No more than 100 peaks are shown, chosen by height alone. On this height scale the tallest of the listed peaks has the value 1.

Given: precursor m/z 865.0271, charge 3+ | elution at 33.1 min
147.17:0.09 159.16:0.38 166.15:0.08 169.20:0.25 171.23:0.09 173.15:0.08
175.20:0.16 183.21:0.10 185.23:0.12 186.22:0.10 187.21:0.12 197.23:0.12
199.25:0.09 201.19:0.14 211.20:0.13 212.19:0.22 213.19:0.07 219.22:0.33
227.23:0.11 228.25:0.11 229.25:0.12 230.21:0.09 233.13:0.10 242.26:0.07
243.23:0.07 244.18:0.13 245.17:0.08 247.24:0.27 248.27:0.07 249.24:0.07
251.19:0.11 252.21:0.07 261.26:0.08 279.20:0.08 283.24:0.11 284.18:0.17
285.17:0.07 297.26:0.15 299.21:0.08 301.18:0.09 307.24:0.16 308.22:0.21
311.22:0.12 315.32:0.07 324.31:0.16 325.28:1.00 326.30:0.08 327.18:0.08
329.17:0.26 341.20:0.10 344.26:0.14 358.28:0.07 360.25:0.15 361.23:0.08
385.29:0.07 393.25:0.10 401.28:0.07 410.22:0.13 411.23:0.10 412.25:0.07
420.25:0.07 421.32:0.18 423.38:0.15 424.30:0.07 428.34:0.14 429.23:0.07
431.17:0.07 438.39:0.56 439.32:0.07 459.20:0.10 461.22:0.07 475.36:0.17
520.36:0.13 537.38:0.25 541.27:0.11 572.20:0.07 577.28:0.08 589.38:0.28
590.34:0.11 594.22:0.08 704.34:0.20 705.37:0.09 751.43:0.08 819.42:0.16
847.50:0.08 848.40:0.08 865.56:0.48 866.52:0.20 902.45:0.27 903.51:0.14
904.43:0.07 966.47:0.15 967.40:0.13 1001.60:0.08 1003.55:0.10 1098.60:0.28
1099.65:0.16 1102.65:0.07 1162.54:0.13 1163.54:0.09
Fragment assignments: y1 +R at 175.20, y4 +GNE at 475.36, y5 +N at 589.38, y6 +D at 704.34, y7 +D at 819.42, y8 +M[Oxidation] at 966.47, y10 +PV at 1162.54, b2 +VF at 247.24, y3-NH3 at 401.28, b2-H2O at 229.25, a2 at 219.22, b3 or y7(2+) at 410.22, imm W at 159.16, y5 M+1 at 590.34, y6 M+1 at 705.37, y10 M+1 at 1163.54
Peptide matches:
- VFYSNNDYQWNPVM[Oxidation]DDNGNER (99%)
Formula: C111H153N31O40S; Matched intensity: 20%; Bonds covered: 8 of 20; Taxon: Apis mellifera; Measured neutral mass: 2592.059 Da

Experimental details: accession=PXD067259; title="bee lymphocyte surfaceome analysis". The biological source of the sample is Apis mellifera. The sample: material: hemocytes; extract: cell-surface tryptic shaving peptides. The protein sample was treated with trypsin for digestion. Instrument and fragmentation method: Orbitrap Exploris 240, HCD. Expect fragment mass errors of up to 0.5 m/z.